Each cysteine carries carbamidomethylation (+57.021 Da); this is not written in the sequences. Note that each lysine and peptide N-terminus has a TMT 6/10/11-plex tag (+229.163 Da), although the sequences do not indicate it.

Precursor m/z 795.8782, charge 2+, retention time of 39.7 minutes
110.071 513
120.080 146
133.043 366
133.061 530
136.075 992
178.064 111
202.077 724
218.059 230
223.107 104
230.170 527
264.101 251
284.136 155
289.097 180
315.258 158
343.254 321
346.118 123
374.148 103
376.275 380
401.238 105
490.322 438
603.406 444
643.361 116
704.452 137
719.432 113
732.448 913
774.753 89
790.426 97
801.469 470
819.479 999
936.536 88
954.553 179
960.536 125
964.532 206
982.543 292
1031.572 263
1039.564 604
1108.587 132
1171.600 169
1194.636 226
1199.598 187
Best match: LFLESYGCQMN (very high)
Modifications: only the fixed ones
Molecular formula: C67[13C]4H108N15[15N]O21S2
Bond coverage: 10 of 10
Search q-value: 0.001
Observed mass: 1589.742 Da
Specificity: one end was not made by the enzyme
Fragment ions: 819.48 = b5, 136.08 = imm. Y, 732.45 = b4, 1039.56 = b7, 133.06 = y1, 230.17 = intact tag, 801.47 = b5-H2O, 603.41 = b3, 490.32 = b2, 133.04 = imm. C(cam), 343.25 = b1, 982.54 = b6, 264.10 = y2, 218.06 = int(GC), 964.53 = b6-H2O, 1199.60 = b8, 289.10 = int(CQ), 954.55 = a6, 1171.60 = a8, 315.26 = a1, 120.08 = imm. F, 704.45 = a4, 346.12 = int(GCQ), 374.15 = y3-H2O

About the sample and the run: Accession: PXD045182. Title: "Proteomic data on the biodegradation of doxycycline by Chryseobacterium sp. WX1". Derived from Chryseobacterium sp. P567. For digestion, trypsin was used. How were the spectra acquired? On Orbitrap Exploris 480, using HCD.